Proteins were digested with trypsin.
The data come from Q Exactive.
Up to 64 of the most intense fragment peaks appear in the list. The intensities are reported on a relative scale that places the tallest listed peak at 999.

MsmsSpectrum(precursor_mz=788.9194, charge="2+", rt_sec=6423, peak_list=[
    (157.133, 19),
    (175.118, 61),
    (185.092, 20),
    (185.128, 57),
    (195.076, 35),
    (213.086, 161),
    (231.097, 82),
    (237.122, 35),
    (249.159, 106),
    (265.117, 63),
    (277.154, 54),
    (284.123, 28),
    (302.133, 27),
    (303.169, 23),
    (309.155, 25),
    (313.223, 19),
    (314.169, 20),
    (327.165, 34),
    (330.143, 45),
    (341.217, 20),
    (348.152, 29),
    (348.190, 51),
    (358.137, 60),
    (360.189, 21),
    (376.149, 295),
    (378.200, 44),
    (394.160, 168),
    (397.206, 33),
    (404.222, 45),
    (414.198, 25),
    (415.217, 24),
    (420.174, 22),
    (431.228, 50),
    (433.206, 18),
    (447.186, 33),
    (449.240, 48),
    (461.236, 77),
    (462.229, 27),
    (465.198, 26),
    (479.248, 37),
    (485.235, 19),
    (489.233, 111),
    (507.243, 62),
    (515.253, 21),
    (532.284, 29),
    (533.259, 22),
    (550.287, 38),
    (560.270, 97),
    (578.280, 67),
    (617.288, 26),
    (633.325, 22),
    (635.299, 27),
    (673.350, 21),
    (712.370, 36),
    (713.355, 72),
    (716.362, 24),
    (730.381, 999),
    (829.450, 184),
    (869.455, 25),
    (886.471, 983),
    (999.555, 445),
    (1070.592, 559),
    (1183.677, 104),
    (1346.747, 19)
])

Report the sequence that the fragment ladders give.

Neutral precursor mass: 1575.824 Da, from m/z 788.9194 at charge 2+.

Stepping through the y ions from the C-terminus, beginning from water plus a proton (19.018):
y1 175.118: +156.100 = R
y(n) 404.222: +229.104 = possibly Q + T (order not shown)
y(n) 532.284: +128.062 = Q
y(n) 633.325: +101.041 = T
y(n) 730.381: +97.056 = P
y(n) 829.450: +99.069 = V
y(n) 886.471: +57.021 = G
y(n) 999.555: +113.084 = L/I
y(n) 1070.592: +71.037 = A
y(n) 1183.677: +113.085 = L/I
y(n) 1346.747: +163.070 = Y
Delta mass, final y ion to intact peptide (MH+): 230.08 = possibly E + T (order not shown)

b ions: N-terminus first, starting mass one proton (1.007):
b2 231.097: +230.090 = possibly E + T, or M + V (order not shown)
b3 394.160: +163.063 = Y
b4 507.243: +113.083 = L/I
b5 578.280: +71.037 = A

What the steps support is [gap 230.090]YLALGVPTQ[gap 229.104]R; they leave the rest open. Leu and Ile weigh the same, so both are written L.

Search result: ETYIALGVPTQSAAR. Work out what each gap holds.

230.090 = ET (calculated 230.090)
229.104 = SAA (calculated 229.106)
The whole peptide comes to 1575.826 Da, against 1575.824 measured.

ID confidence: confident, 99%
Peak identities: int. IA-CO = 157.13, y_1 = 175.12, int. IA = 185.13, b_2-H2O = 213.09, b_2 = 231.10, int. TY-CO = 237.12, int. YI-CO = 249.16, int. TY = 265.12, int. YI = 277.15, int. PTQ-H2O = 309.16, int. PTQ = 327.17, int. ALGV = 341.22, int. YIA = 348.19, int. TYI-H2O = 360.19, b_3-H2O = 376.15, int. TYI = 378.20, b_3 = 394.16, y_4 = 404.22, int. PTQS = 414.20, int. TYIA = 449.24, a_4 = 479.25, int. PTQSA = 485.24, b_4-H2O = 489.23, b_4 = 507.24, y_5-NH3 = 515.25, y_5 = 532.28, a_5 = 550.29, b_5-H2O = 560.27, b_5 = 578.28, y_6 = 633.33, b_6-H2O = 673.35, y_7-H2O = 712.37, y_7-NH3 = 713.36, y_7 = 730.38, y_8 = 829.45, y_9 = 886.47, y_10 = 999.56, y_11 = 1070.59, y_12 = 1183.68, y_13 = 1346.75